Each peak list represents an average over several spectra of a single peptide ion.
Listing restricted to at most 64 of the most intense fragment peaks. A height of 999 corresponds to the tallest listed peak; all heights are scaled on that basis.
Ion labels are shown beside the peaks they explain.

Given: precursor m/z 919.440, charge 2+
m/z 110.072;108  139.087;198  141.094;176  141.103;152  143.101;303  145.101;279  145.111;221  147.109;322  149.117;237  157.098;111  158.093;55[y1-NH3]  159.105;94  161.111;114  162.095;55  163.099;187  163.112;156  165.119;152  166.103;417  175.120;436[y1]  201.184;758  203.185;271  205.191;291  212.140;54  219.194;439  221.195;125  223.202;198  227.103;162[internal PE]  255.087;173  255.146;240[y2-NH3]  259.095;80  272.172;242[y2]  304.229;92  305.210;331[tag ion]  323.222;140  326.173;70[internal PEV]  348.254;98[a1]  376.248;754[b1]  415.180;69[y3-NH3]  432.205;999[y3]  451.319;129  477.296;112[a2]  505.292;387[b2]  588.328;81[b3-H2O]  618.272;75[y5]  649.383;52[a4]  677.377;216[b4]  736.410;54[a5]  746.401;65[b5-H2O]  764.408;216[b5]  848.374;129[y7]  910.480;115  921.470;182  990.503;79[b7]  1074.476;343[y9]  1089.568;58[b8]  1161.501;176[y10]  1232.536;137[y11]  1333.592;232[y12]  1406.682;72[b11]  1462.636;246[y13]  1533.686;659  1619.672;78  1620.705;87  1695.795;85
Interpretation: [iTRAQ8plex]-AETASPEVMADC[Carbamidomethyl]PR
Match confidence: 0.99
Calculated monoisotopic mass: 1836.8653 Da; Species: Escherichia coli; Stretches of unproven order: P6-E7, A10-D11

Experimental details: The sample is from Escherichia coli. The fragmentation method was HCD.